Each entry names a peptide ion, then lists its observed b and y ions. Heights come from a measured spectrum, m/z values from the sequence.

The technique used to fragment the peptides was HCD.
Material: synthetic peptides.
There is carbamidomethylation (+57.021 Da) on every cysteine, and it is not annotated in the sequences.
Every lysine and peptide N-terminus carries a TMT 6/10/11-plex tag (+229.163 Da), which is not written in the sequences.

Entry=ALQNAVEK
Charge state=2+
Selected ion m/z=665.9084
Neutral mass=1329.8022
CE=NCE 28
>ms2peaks
#1 1030.609=40 "y7"
#2 955.541=38 "b7"
#3 917.525=47 "y6"
#4 826.498=39 "b6"
#5 789.467=56 "y5"
#6 727.430=38 "b5"
#7 675.424=44 "y4"
#8 656.393=47 "b4"
#9 604.387=45 "y3"
#10 542.350=62 "b3"
#11 505.318=62 "y2"
#12 414.291=80 "b2"
#13 376.276=95 "y1"
#14 301.207=100 "b1"

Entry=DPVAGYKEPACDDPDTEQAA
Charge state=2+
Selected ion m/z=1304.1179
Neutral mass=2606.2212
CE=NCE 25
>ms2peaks
#1 1876.915=9 "b13"
#2 1486.831=3 "b10"
#3 1418.538=2 "y13"
#4 1318.741=20 "b8"
#5 1289.495=17 "y12"
#6 1259.594=50 "b19(2+)"
#7 1224.075=35 "b18(2+)"
#8 1189.698=6 "b7"
#9 1160.046=28 "b17(2+)"
#10 1132.023=9 "y19(2+)"
#11 1121.405=3 "y10"
#12 1095.525=10 "b16(2+)"
#13 1045.001=45 "b15(2+)"
#14 938.961=100 "b13(2+)"
#15 881.448=31 "b12(2+)"
#16 846.348=11 "y8"
#17 832.440=5 "b6"
#18 823.934=3 "b11(2+)"
#19 743.919=2 "b10(2+)"
#20 731.321=43 "y7"
#21 669.377=4 "b5"
#22 612.355=9 "b4"
#23 541.318=7 "b3"
#24 519.241=1 "y5"
#25 345.197=51 "b1"
#26 289.151=2 "y3"

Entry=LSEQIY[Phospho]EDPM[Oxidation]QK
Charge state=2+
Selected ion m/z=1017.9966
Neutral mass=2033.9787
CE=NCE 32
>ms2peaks
#1 1692.739=1 "y11"
#2 1384.624=1 "b9"
#3 1348.606=2 "y8"
#4 1287.571=76 "b8"
#5 1235.522=4 "y7"
#6 1172.544=12 "b7"
#7 1043.501=9 "b6"
#8 992.492=3 "y6"
#9 863.449=5 "y5"
#10 800.472=26 "b5"
#11 748.422=100 "y4"
#12 687.387=35 "b4"
#13 651.370=1 "y3"
#14 559.329=31 "b3"
#15 504.334=21 "y2"
#16 430.286=18 "b2"
#17 376.276=36 "y1"
#18 343.254=41 "b1"

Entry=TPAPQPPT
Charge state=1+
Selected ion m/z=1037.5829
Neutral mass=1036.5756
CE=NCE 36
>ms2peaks
#1 821.472=1 "b6"
#2 724.419=33 "b5"
#3 707.372=2 "y7"
#4 610.320=2 "y6"
#5 596.361=4 "b4"
#6 539.282=4 "y5"
#7 499.308=47 "b3"
#8 428.271=3 "b2"
#9 331.218=42 "b1"
#10 314.171=100 "y3"
#11 217.118=24 "y2"

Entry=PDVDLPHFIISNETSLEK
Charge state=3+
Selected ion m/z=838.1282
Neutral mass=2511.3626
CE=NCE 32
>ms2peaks
#1 1509.836=1 "y11"
#2 1362.768=5 "y10"
#3 1263.693=1 "b9"
#4 1249.684=13 "y9"
#5 1150.609=2 "b8"
#6 1136.600=24 "y8"
#7 1069.054=1 "b17(2+)"
#8 1049.568=9 "y7"
#9 1003.541=6 "b7"
#10 935.525=8 "y6"
#11 929.020=1 "y14(2+)"
#12 904.475=2 "b14(2+)"
#13 872.478=2 "y13(2+)"
#14 866.482=5 "b6"
#15 853.951=8 "b13(2+)"
#16 823.951=2 "y12(2+)"
#17 806.482=24 "y5"
#18 789.430=3 "b12(2+)"
#19 769.429=37 "b5"
#20 732.408=4 "b11(2+)"
#21 705.434=16 "y4"
#22 688.892=18 "b10(2+)"
#23 656.345=26 "b4"
#24 632.350=47 "b9(2+)"
#25 575.808=80 "b8(2+)"
#26 541.318=1 "b3"
#27 505.318=14 "y2"
#28 502.274=100 "b7(2+)"
#29 442.250=6 "b2"
#30 376.276=17 "y1"

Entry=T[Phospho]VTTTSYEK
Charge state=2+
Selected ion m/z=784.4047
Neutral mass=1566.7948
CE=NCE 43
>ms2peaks
#1 1157.625=9 "y8"
#2 1058.557=21 "y7"
#3 957.509=17 "y6"
#4 856.461=25 "y5"
#5 755.414=38 "y4"
#6 668.382=32 "y3"
#7 510.253=3 "b2"
#8 505.318=45 "y2"
#9 411.184=20 "b1"
#10 376.276=100 "y1"

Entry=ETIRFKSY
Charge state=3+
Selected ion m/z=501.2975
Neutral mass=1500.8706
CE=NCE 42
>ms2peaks
#1 876.514=12 "b5"
#2 773.440=23 "y4"
#3 626.371=25 "y3"
#4 573.345=33 "b3"
#5 572.340=24 "y7(2+)"
#6 521.816=4 "y6(2+)"
#7 465.274=2 "y5(2+)"
#8 460.260=100 "b2"
#9 438.761=2 "b5(2+)"
#10 365.226=24 "b4(2+)"
#11 359.213=50 "b1"
#12 269.113=16 "y2"
#13 182.081=27 "y1"